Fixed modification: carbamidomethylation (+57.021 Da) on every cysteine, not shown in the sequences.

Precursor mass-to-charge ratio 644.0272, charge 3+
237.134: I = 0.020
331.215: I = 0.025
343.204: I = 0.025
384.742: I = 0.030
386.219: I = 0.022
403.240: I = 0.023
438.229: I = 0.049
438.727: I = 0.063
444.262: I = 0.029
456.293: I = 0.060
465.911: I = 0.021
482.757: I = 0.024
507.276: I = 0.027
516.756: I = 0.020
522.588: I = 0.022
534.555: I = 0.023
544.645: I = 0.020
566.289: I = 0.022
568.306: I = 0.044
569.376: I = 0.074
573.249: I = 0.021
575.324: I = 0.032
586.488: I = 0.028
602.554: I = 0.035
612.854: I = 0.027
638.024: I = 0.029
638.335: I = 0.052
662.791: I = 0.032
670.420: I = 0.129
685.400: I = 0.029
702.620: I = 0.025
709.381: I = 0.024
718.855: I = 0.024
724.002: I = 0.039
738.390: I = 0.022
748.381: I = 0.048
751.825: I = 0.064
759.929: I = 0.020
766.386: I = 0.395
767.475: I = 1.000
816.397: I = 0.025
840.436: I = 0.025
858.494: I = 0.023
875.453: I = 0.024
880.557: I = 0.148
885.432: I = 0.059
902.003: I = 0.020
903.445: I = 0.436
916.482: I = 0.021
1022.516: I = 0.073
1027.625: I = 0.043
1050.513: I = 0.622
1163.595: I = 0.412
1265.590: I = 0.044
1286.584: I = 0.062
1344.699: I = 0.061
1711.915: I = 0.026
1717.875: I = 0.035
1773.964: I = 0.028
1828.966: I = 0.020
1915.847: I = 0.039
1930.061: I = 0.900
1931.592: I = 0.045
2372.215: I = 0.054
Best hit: RPYYVSHFLPTLLAPR 99%
Molecular formula: C93H140N24O21; Share of listed intensity explained: 77%; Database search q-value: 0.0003; Protein: Fanconi anemia group A protein homolog (Fanca, Q9JL70); Position in protein: 572-587; Residues whose order the peaks leave open: P2-S6, A14-R16
Matched peaks:
  237.134 b2-NH3+
  343.204 y3+
  456.293 y4+
  516.756 b8-H2O++
  569.376 y5+
  638.024 parent-H2O+++
  670.420 y6+
  738.390 a6+
  748.381 b6-H2O+
  766.386 b6+
  767.475 y7+
  875.453 a7+
  880.557 y8+
  885.432 b7-H2O+
  903.445 b7+
  1022.516 a8+
  1027.625 y9+
  1050.513 b8+
  1163.595 b9+
  1773.964 y15+
  1930.061 parent+

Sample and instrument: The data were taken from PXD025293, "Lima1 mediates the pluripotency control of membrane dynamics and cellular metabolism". This one is from Mus musculus. Proximity-biotinylated lysates (1 mg) digested with LysC/trypsin; biotinylated peptides enriched with anti-biotin antibody beads; C18 Stage tips; nanoElute C18 90 min gradient; timsTOF Pro positive mode PASEF. Sample conditions: treatment: proximity-dependent biotinylation of Lima1 interactors; extract: anti-biotin antibody enrichment of biotinylated peptides. The proteins underwent trypsin digestion. Instrument of acquisition: timsTOF Pro. These are deconvoluted peaks, so an ion of higher charge, the precursor included, can appear at its 1+ m/z.